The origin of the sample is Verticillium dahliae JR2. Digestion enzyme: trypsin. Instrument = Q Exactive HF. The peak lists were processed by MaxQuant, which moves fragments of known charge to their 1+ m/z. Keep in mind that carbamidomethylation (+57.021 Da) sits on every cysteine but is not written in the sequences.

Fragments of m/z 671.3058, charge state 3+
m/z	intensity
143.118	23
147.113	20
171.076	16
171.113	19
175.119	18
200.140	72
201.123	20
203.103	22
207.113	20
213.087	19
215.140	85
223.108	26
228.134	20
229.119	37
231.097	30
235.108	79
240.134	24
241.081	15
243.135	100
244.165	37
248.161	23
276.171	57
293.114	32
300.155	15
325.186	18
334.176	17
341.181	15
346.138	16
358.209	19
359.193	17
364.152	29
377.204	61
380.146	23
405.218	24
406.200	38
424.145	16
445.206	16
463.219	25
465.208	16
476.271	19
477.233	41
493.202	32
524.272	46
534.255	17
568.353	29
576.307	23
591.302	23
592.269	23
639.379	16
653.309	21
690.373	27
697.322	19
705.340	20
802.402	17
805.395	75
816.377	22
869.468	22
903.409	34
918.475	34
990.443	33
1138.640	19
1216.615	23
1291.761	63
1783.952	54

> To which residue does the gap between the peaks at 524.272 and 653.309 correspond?
The spacing of 129.037 matches glutamate (E), whose residue mass is 129.043.

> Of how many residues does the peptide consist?
17 amino acid residues.

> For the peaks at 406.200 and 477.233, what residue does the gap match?
The spacing of 71.033 matches alanine (A), whose residue mass is 71.037.

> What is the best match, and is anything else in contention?
IEYAVEESTSSYEFKET
Confidence: very strong, 99%
Next best: n/a

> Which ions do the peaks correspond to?
* 215.140 = a2
* 231.097 = y2-H2O
* 243.135 = b2
* 300.155 = internal AVE
* 334.176 = internal YAV
* 346.138 = internal EYA-H2O
* 359.193 = y3-H2O
* 364.152 = internal EYA
* 377.204 = y3
* 380.146 = internal SYE
* 406.200 = b3
* 463.219 = internal EYAV
* 477.233 = b4
* 524.272 = y4
* 534.255 = internal EFKE
* 576.307 = b5
* 653.309 = y5
* 705.340 = b6
* 816.377 = y6
* 903.409 = y7
* 990.443 = y8